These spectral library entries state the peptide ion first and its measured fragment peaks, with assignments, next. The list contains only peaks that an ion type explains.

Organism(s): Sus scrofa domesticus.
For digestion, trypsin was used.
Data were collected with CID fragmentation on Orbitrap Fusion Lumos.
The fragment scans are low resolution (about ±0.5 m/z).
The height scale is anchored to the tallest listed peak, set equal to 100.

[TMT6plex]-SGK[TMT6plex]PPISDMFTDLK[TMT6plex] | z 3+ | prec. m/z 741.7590
```text
376.2 : 19% "y1"
489.2 : 40% "y2"
490.4 : 10% "y2 13C"
563.3 : 9% "b7^2"
604.4 : 10% "y3"
621.1 : 100% "b8^2"
686.5 : 20% "b9^2"
705.3 : 18% "y4"
706.5 : 9% "y4 13C"
731.4 : 13% "b3"
732.4 : 5% "b3 13C"
759.9 : 15% "b10^2"
852.5 : 12% "y5"
853.6 : 5% "y5 13C"
858.8 : 13% "b12-H2O^2"
868.2 : 91% "b12^2"
924.6 : 7% "b13^2"
983.4 : 21% "y6"
984.4 : 14% "y6 13C"
1185.6 : 7% "y8"
1186.6 : 5% "y8 13C"
```
Confidence: 99%